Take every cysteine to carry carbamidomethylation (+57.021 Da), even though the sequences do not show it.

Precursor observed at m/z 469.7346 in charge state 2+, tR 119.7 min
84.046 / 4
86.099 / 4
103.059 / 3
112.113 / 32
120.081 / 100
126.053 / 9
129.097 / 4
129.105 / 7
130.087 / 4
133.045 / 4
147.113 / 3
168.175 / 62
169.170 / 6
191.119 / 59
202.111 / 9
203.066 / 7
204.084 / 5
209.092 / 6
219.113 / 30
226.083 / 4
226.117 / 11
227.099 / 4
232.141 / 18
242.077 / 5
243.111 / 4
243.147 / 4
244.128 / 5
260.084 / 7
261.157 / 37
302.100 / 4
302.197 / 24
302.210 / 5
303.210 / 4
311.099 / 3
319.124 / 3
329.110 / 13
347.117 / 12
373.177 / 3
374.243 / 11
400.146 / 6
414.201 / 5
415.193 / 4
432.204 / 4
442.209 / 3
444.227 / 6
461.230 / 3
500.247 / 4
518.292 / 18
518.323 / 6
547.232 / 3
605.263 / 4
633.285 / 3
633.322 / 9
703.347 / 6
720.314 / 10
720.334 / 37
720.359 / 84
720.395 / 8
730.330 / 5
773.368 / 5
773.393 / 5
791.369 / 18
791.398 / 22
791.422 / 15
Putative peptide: FASDGSINK
Posterior probability: 0.99
Formula: C40H63N11O15; Calculated monoisotopic mass: 937.4505 Da; Mass error: +4.4 ppm; Matched intensity: 54%; Bond coverage: 7 of 8; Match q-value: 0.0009; Order not fixed by the main ion series: G5-S6
Peaks accounted for:
84.046 / 4 [?]
86.099 / 4 [Imm-L/I]
103.059 / 3 [?]
112.113 / 32 [?]
120.081 / 100 [Imm-F]
126.053 / 9 [?]
129.097 / 4 [?]
129.105 / 7 [y(1)-H2O]
130.087 / 4 [y(1)-NH3]
133.045 / 4 [?]
147.113 / 3 [y(1)]
168.175 / 62 [?]
169.170 / 6 [?]
191.119 / 59 [a(2)]
202.111 / 9 [?]
203.066 / 7 [internal-SD]
204.084 / 5 [?]
209.092 / 6 [?]
219.113 / 30 [b(2)]
226.083 / 4 [?]
226.117 / 11 [?]
227.099 / 4 [?]
232.141 / 18 [?]
242.077 / 5 [internal-SDG-H2O]
243.111 / 4 [?]
243.147 / 4 [y(2)-H2O]
244.128 / 5 [y(2)-NH3]
260.084 / 7 [internal-SDG]
261.157 / 37 [y(2)]
302.100 / 4 [?]
302.197 / 24 [?]
302.210 / 5 [?]
303.210 / 4 [?]
311.099 / 3 [?]
319.124 / 3 [?]
329.110 / 13 [?]
347.117 / 12 [internal-SDGS]
373.177 / 3 [internal-DGSI]
374.243 / 11 [y(3)]
400.146 / 6 [?]
414.201 / 5 [?]
415.193 / 4 [?]
432.204 / 4 [?]
442.209 / 3 [?]
444.227 / 6 [?]
461.230 / 3 [prec-NH3++]
500.247 / 4 [?]
518.292 / 18 [y(5)]
518.323 / 6 [?]
547.232 / 3 [b(6)-H2O]
605.263 / 4 [?]
633.285 / 3 [?]
633.322 / 9 [y(6)]
703.347 / 6 [y(7)-NH3]
720.314 / 10 [?]
720.334 / 37 [?]
720.359 / 84 [y(7)]
720.395 / 8 [?]
730.330 / 5 [?]
773.368 / 5 [y(8)-H2O]
773.393 / 5 [?]
791.369 / 18 [?]
791.398 / 22 [y(8)]
791.422 / 15 [?]

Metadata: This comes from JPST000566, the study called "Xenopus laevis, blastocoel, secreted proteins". Source organism: Xenopus laevis. Proteome analysis of blastocoel fluid from Xenopus laevis embryos to identify secreted proteins, using sensitive nanoLC-MS/MS with miniaturized spray columns. Protease: trypsin.